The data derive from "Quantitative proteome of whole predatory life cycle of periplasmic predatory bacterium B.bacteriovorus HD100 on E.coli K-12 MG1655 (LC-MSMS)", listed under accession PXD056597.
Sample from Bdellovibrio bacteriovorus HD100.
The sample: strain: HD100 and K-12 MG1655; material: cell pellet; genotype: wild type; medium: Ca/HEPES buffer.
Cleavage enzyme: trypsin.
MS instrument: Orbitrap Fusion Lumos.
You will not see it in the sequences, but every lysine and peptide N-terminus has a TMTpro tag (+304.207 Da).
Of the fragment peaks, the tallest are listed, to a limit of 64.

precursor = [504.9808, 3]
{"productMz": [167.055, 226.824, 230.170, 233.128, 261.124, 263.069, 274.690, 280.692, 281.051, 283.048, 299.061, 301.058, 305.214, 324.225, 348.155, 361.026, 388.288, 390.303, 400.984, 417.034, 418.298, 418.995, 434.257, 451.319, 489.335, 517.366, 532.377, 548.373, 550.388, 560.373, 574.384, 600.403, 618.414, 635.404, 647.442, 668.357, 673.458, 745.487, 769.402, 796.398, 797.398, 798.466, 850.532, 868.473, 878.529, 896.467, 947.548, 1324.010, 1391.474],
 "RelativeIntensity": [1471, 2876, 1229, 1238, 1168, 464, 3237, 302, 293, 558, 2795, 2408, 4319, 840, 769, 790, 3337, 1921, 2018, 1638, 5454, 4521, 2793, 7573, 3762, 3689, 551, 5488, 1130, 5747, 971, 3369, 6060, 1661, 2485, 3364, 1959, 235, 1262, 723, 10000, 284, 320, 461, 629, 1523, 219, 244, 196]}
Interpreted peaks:
  274.690 y2++
  305.214 intact tag
  348.155 int(PYS)
  390.303 a1
  418.298 b1
  451.319 y1
  517.366 b2
  548.373 y2
  600.403 b3-H2O
  618.414 b3
  635.404 y3
  798.466 y4
  850.532 a5
  878.529 b5
  947.548 b6-H2O
Match: LVTPYSPK (confidence 0.99)
Formula: C59[13C]14H119N11[15N]4O18
Monoisotopic mass: 1511.9209 Da
Matched intensity: 41%
Cleavages seen: 7 of 7
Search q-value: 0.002
Measured neutral mass: 1511.921 Da
Order not shown by the fragments: none